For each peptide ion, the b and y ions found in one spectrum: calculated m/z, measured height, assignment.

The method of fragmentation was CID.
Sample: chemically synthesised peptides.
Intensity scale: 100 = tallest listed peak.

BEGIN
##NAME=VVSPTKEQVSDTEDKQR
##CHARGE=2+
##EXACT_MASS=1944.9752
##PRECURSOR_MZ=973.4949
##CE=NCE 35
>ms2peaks
286.176 = 2 <b3>
303.178 = 1 <y2>
383.229 = 1 <b4>
431.272 = 41 <y3>
484.277 = 1 <b5>
528.290 = 1 <b10^2+>
539.262 = 1 <y9^2+>
546.299 = 14 <y4>
585.804 = 1 <b11^2+>
612.372 = 3 <b6>
636.328 = 1 <b12^2+>
667.813 = 2 <y11^2+>
675.342 = 6 <y5>
731.860 = 9 <y12^2+>
741.414 = 10 <b7>
758.362 = 4 <b14^2+>
776.390 = 77 <y6>
782.384 = 7 <y13^2+>
822.410 = 19 <b15^2+>
830.910 = 100 <y14^2+>
869.473 = 9 <b8>
874.427 = 99 <y15^2+>
886.439 = 3 <b16^2+>
891.417 = 13 <y7>
923.961 = 7 <y16^2+>
978.449 = 17 <y8>
1055.573 = 3 <b10>
1077.517 = 26 <y9>
1170.600 = 35 <b11>
1205.576 = 24 <y10>
1271.648 = 2 <b12>
1334.618 = 44 <y11>
1400.690 = 6 <b13>
1462.713 = 6 <y12>
1515.717 = 34 <b14>
1563.761 = 2 <y13>
1643.812 = 4 <b15>
1660.814 = 7 <y14>
1747.846 = 3 <y15>
1771.871 = 3 <b16>
END

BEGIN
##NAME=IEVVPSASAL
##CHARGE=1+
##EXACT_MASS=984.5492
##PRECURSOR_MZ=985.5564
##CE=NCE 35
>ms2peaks
290.171 = 1 <y3>
342.202 = 2 <b3>
361.208 = 1 <y4>
441.271 = 1 <b4>
448.240 = 1 <y5>
538.324 = 1 <b5>
545.293 = 100 <y6>
625.356 = 2 <b6>
644.361 = 15 <y7>
696.393 = 17 <b7>
743.430 = 5 <y8>
783.425 = 14 <b8>
854.462 = 45 <b9>
872.472 = 1 <y9>
END

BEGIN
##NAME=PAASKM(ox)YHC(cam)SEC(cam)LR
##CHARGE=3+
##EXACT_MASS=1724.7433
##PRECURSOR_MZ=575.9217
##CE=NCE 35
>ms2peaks
169.097 = 3 <b2>
175.119 = 4 <y1>
228.134 = 1 <b5^2+>
240.134 = 7 <b3>
288.203 = 1 <y2>
289.142 = 1 <y4^2+>
301.652 = 4 <b6^2+>
327.166 = 2 <b4>
383.184 = 1 <b7^2+>
412.673 = 5 <y6^2+>
448.234 = 8 <y3>
451.713 = 10 <b8^2+>
455.261 = 3 <b5>
481.203 = 7 <y7^2+>
577.276 = 1 <y4>
636.252 = 13 <y9^2+>
639.766 = 3 <b11^2+>
664.308 = 17 <y5>
700.299 = 9 <y10^2+>
719.781 = 2 <b12^2+>
743.815 = 31 <y11^2+>
765.360 = 4 <b7>
776.323 = 5 <b13^2+>
779.334 = 100 <y12^2+>
814.853 = 54 <y13^2+>
824.339 = 21 <y6>
902.419 = 3 <b8>
961.398 = 2 <y7>
1124.461 = 1 <y8>
1271.497 = 1 <y9>
END

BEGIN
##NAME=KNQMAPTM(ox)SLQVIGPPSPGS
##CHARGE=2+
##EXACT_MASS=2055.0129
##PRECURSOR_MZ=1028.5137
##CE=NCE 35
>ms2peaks
347.156 = 1 <y4>
371.204 = 1 <b3>
444.209 = 2 <y5>
502.244 = 3 <b4>
541.262 = 38 <y6>
573.281 = 14 <b5>
598.283 = 46 <y7>
623.800 = 1 <b11^2+>
670.334 = 1 <b6>
673.334 = 1 <b12^2+>
711.367 = 17 <y8>
758.387 = 1 <b14^2+>
771.382 = 3 <b7>
806.913 = 3 <b15^2+>
810.436 = 15 <y9>
855.439 = 3 <b16^2+>
898.955 = 11 <b17^2+>
938.494 = 7 <y10>
947.482 = 5 <b18^2+>
975.992 = 39 <b19^2+>
1005.449 = 5 <b9>
1051.578 = 2 <y11>
1118.533 = 9 <b10>
1138.610 = 4 <y12>
1246.592 = 12 <b11>
1285.646 = 3 <y13>
1345.660 = 27 <b12>
1386.693 = 1 <y14>
1458.744 = 100 <b13>
1483.746 = 29 <y15>
1515.766 = 40 <b14>
1554.783 = 7 <y16>
1612.819 = 2 <b15>
1685.824 = 1 <y17>
1709.871 = 1 <b16>
1796.903 = 4 <b17>
1813.882 = 1 <y18>
1893.956 = 1 <b18>
1927.925 = 1 <y19>
END

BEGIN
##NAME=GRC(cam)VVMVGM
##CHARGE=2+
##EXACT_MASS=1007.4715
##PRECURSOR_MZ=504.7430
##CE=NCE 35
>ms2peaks
150.058 = 6 <y1>
207.080 = 20 <y2>
214.130 = 2 <b2>
237.118 = 3 <b4^2+>
306.148 = 11 <y3>
352.173 = 3 <b6^2+>
374.160 = 3 <b3>
401.707 = 20 <b7^2+>
430.217 = 25 <b8^2+>
437.189 = 18 <y4>
473.229 = 21 <b4>
476.232 = 100 <y8^2+>
536.257 = 5 <y5>
572.297 = 21 <b5>
635.326 = 2 <y6>
703.338 = 19 <b6>
795.356 = 3 <y7>
802.406 = 51 <b7>
859.428 = 18 <b8>
951.457 = 1 <y8>
END

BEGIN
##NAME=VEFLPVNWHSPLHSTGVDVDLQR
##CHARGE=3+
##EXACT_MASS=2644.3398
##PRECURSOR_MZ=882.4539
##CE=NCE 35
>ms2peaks
266.148 = 1 <y4^2+>
303.178 = 1 <y2>
373.196 = 1 <y6^2+>
376.187 = 8 <b3>
416.262 = 4 <y3>
451.241 = 1 <y8^2+>
489.271 = 2 <b4>
501.764 = 1 <y9^2+>
531.289 = 1 <y4>
545.280 = 1 <y10^2+>
586.324 = 1 <b5>
605.306 = 1 <b10^2+>
613.810 = 2 <y11^2+>
630.357 = 5 <y5>
670.352 = 1 <y12^2+>
685.392 = 1 <b6>
710.375 = 1 <b12^2+>
718.878 = 2 <y13^2+>
745.384 = 3 <y6>
762.394 = 5 <y14^2+>
778.904 = 5 <b13^2+>
799.435 = 1 <b7>
822.420 = 3 <b14^2+>
830.924 = 5 <y15^2+>
844.452 = 2 <y7>
872.944 = 1 <b15^2+>
901.455 = 5 <b16^2+>
901.474 = 5 <y8>
923.963 = 5 <y16^2+>
950.989 = 3 <b17^2+>
980.985 = 3 <y17^2+>
985.514 = 1 <b8>
1002.521 = 4 <y9>
1008.502 = 4 <b18^2+>
1030.519 = 3 <y18^2+>
1058.036 = 1 <b19^2+>
1079.045 = 100 <y19^2+>
1089.553 = 6 <y10>
1115.550 = 4 <b20^2+>
1122.573 = 2 <b9>
1135.587 = 7 <y20^2+>
1209.122 = 18 <y21^2+>
1209.605 = 18 <b10>
1226.612 = 1 <y11>
1236.121 = 1 <b22^2+>
1273.643 = 1 <y22^2+>
1306.658 = 1 <b11>
1339.696 = 1 <y12>
1419.742 = 1 <b12>
1436.749 = 1 <y13>
1523.781 = 1 <y14>
1556.801 = 1 <b13>
1643.833 = 1 <b14>
1660.840 = 1 <y15>
1744.881 = 1 <b15>
1801.902 = 1 <b16>
1846.919 = 1 <y16>
1960.962 = 1 <y17>
END

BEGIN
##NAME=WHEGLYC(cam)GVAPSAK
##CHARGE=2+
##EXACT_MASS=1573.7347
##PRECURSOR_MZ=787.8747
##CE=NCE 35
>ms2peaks
305.182 = 6 <y3>
315.184 = 9 <y7^2+>
324.146 = 32 <b2>
395.200 = 18 <y8^2+>
402.235 = 49 <y4>
453.188 = 42 <b3>
473.272 = 50 <y5>
476.731 = 16 <y9^2+>
502.208 = 37 <b8^2+>
510.210 = 21 <b4>
533.273 = 35 <y10^2+>
551.742 = 12 <b9^2+>
561.784 = 11 <y11^2+>
572.340 = 37 <y6>
587.261 = 19 <b10^2+>
623.294 = 53 <b5>
626.306 = 23 <y12^2+>
629.362 = 21 <y7>
679.303 = 7 <b12^2+>
694.835 = 75 <y13^2+>
946.388 = 36 <b7>
952.456 = 67 <y9>
1003.409 = 2 <b8>
1065.540 = 23 <y10>
1102.477 = 34 <b9>
1122.561 = 46 <y11>
1173.515 = 66 <b10>
1251.604 = 100 <y12>
1270.567 = 8 <b11>
1428.636 = 19 <b13>
END

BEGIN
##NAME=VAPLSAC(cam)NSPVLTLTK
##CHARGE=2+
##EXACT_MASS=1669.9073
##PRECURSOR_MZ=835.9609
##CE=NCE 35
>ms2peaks
248.160 = 1 <y2>
268.166 = 1 <b3>
361.245 = 1 <y3>
381.250 = 1 <b4>
462.292 = 4 <y4>
468.282 = 1 <b5>
539.319 = 2 <b6>
566.805 = 1 <y10^2+>
575.376 = 3 <y5>
602.324 = 1 <y11^2+>
645.840 = 1 <y12^2+>
674.445 = 7 <y6>
699.349 = 2 <b7>
702.382 = 1 <y13^2+>
750.908 = 100 <y14^2+>
771.497 = 4 <y7>
786.427 = 2 <y15^2+>
813.392 = 3 <b8>
858.529 = 5 <y8>
900.424 = 2 <b9>
972.572 = 5 <y9>
997.477 = 1 <b10>
1096.546 = 3 <b11>
1132.603 = 8 <y10>
1203.640 = 5 <y11>
1209.630 = 5 <b12>
1290.672 = 7 <y12>
1310.677 = 3 <b13>
1403.756 = 1 <y13>
1423.761 = 2 <b14>
1500.809 = 1 <y14>
1524.809 = 1 <b15>
END

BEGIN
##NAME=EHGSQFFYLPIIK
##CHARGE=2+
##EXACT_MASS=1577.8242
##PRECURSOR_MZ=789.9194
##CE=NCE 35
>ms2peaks
260.197 = 8 <y2>
267.109 = 12 <b2>
324.130 = 8 <b3>
373.281 = 2 <y3>
411.162 = 3 <b4>
417.182 = 1 <b7^2+>
447.278 = 1 <y7^2+>
470.334 = 100 <y4>
498.714 = 1 <b8^2+>
520.813 = 1 <y8^2+>
539.221 = 6 <b5>
555.256 = 1 <b9^2+>
583.418 = 36 <y5>
603.783 = 6 <b10^2+>
628.358 = 1 <y10^2+>
656.869 = 1 <y11^2+>
660.325 = 3 <b11^2+>
686.289 = 10 <b6>
716.867 = 3 <b12^2+>
725.398 = 21 <y12^2+>
746.481 = 40 <y6>
833.358 = 10 <b7>
893.549 = 53 <y7>
996.421 = 13 <b8>
1040.618 = 54 <y8>
1109.505 = 44 <b9>
1168.677 = 16 <y9>
1206.558 = 1 <b10>
1255.708 = 12 <y10>
1312.730 = 68 <y11>
1319.642 = 6 <b11>
1432.726 = 6 <b12>
END

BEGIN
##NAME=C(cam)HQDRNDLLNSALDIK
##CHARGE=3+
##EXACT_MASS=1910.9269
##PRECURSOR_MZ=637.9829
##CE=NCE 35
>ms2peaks
188.116 = 1 <y3^2+>
260.197 = 28 <y2>
271.095 = 1 <b4^2+>
280.176 = 1 <y5^2+>
298.097 = 8 <b2>
323.692 = 1 <y6^2+>
349.145 = 1 <b5^2+>
375.224 = 3 <y3>
380.714 = 1 <y7^2+>
406.167 = 2 <b6^2+>
426.155 = 3 <b3>
437.256 = 1 <y8^2+>
463.680 = 33 <b7^2+>
488.308 = 4 <y4>
520.222 = 25 <b8^2+>
541.182 = 3 <b4>
551.311 = 2 <y10^2+>
559.345 = 8 <y5>
576.764 = 43 <b9^2+>
633.786 = 1 <b10^2+>
646.377 = 9 <y6>
677.302 = 11 <b11^2+>
697.283 = 1 <b5>
712.820 = 9 <b12^2+>
743.897 = 7 <y13^2+>
760.420 = 38 <y7>
769.362 = 9 <b13^2+>
807.926 = 38 <y14^2+>
811.326 = 4 <b6>
826.876 = 100 <b14^2+>
873.504 = 20 <y8>
876.455 = 2 <y15^2+>
926.353 = 4 <b7>
986.588 = 8 <y9>
1039.437 = 5 <b8>
1101.615 = 1 <y10>
1152.521 = 4 <b9>
1215.658 = 1 <y11>
1266.564 = 1 <b10>
1652.745 = 1 <b14>
END

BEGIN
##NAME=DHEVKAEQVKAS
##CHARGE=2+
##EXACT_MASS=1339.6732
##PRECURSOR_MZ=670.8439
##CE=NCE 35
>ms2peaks
253.093 = 22 <b2>
305.182 = 8 <y3>
382.136 = 27 <b3>
404.250 = 1 <y4>
405.193 = 1 <b7^2+>
480.280 = 1 <y9^2+>
481.204 = 20 <b4>
518.757 = 8 <b9^2+>
532.309 = 3 <y5>
544.801 = 2 <y10^2+>
582.804 = 81 <b10^2+>
609.299 = 45 <b5>
613.330 = 100 <y11^2+>
618.323 = 84 <b11^2+>
661.352 = 8 <y6>
680.336 = 1 <b6>
732.389 = 12 <y7>
809.379 = 7 <b7>
860.484 = 12 <y8>
937.437 = 8 <b8>
959.552 = 10 <y9>
1036.506 = 28 <b9>
1088.595 = 10 <y10>
1164.601 = 2 <b10>
END

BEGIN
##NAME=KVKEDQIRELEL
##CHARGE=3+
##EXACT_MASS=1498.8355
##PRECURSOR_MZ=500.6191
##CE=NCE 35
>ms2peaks
228.171 = 3 <b2>
243.158 = 35 <b4^2+>
261.145 = 6 <y2>
300.671 = 20 <b5^2+>
356.266 = 7 <b3>
364.701 = 2 <b6^2+>
374.229 = 2 <y3>
386.732 = 2 <y6^2+>
421.243 = 11 <b7^2+>
485.308 = 10 <b4>
499.293 = 1 <b8^2+>
503.271 = 1 <y4>
508.275 = 1 <y8^2+>
563.814 = 19 <b9^2+>
572.796 = 2 <y9^2+>
600.335 = 8 <b5>
620.356 = 100 <b10^2+>
636.843 = 4 <y10^2+>
659.372 = 16 <y5>
684.878 = 17 <b11^2+>
728.394 = 2 <b6>
772.456 = 10 <y6>
841.478 = 1 <b7>
900.515 = 10 <y7>
997.579 = 1 <b8>
1015.542 = 1 <y8>
1126.621 = 1 <b9>
1144.584 = 1 <y9>
1239.706 = 1 <b10>
END

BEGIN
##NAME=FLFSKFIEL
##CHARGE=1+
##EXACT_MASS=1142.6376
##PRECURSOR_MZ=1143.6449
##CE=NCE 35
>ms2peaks
374.229 = 1 <y3>
408.228 = 5 <b3>
495.260 = 6 <b4>
521.297 = 3 <y4>
623.355 = 31 <b5>
649.392 = 8 <y5>
736.424 = 11 <y6>
770.424 = 47 <b6>
883.492 = 100 <y7>
883.508 = 100 <b7>
996.576 = 1 <y8>
1012.550 = 97 <b8>
END

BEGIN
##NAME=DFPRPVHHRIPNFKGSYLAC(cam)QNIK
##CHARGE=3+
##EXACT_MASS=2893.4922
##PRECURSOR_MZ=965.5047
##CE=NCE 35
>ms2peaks
307.158 = 1 <b5^2+>
360.155 = 3 <b3>
367.187 = 1 <y6^2+>
374.240 = 10 <y3>
425.222 = 1 <b7^2+>
493.751 = 6 <b8^2+>
502.298 = 5 <y4>
516.257 = 17 <b4>
548.776 = 3 <y9^2+>
571.802 = 38 <b9^2+>
577.287 = 2 <y10^2+>
613.309 = 3 <b5>
628.344 = 32 <b10^2+>
641.335 = 4 <y11^2+>
662.329 = 25 <y5>
676.870 = 14 <b11^2+>
712.378 = 11 <b6>
733.366 = 43 <y6>
733.892 = 43 <b12^2+>
771.890 = 7 <y13^2+>
807.426 = 19 <b13^2+>
820.417 = 24 <y14^2+>
846.450 = 24 <y7>
849.437 = 39 <b7>
871.474 = 67 <b14^2+>
876.959 = 21 <y15^2+>
899.984 = 13 <b15^2+>
943.500 = 10 <b16^2+>
986.495 = 10 <b8>
1009.514 = 24 <y8>
1023.539 = 9 <y17^2+>
1025.032 = 39 <b17^2+>
1081.574 = 64 <b18^2+>
1092.068 = 10 <y18^2+>
1096.546 = 9 <y9>
1117.093 = 100 <b19^2+>
1141.602 = 6 <y19^2+>
1142.597 = 16 <b9>
1153.567 = 30 <y10>
1190.129 = 95 <y20^2+>
1197.108 = 6 <b20^2+>
1255.681 = 2 <b10>
1261.137 = 49 <b21^2+>
1281.662 = 13 <y11>
1318.159 = 59 <b22^2+>
1352.733 = 7 <b11>
1374.701 = 16 <b23^2+>
1428.730 = 5 <y12>
1466.776 = 1 <b12>
1542.773 = 2 <y13>
1613.845 = 1 <b13>
1639.826 = 14 <y14>
1752.910 = 4 <y15>
1798.961 = 1 <b15>
1909.011 = 1 <y16>
END